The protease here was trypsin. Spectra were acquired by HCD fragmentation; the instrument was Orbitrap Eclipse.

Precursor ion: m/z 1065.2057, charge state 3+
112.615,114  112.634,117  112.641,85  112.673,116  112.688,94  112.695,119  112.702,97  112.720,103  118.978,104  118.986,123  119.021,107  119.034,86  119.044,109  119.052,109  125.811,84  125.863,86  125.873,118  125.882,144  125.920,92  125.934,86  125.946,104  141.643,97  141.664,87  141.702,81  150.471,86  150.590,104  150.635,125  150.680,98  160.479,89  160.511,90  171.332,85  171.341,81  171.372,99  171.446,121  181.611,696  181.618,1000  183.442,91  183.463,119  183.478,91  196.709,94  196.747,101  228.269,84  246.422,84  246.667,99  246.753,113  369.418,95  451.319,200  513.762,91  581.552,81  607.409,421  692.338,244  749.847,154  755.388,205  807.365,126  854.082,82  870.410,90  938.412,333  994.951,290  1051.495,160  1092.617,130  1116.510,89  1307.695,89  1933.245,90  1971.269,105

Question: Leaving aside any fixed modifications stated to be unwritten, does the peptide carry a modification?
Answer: Yes, this peptide has a TMTpro tag on the N-terminus and a TMTpro tag on K22.

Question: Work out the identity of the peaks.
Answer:
- 451.319: y1
- 607.409: y3
- 1092.617: y7
- 755.388: b4
- 870.410: b5
- 513.762: b6^2+
- 692.338: b9^2+
- 749.847: b10^2+
- 807.365: b11^2+
- 938.412: b13^2+
- 994.951: b14^2+
- 1051.495: b15^2+

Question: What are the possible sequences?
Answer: (tmtpro)-TSFDDRLEDDDFDLIEENLGVK(tmtpro), probability 99%

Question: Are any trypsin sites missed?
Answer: 1, C-terminal to R6.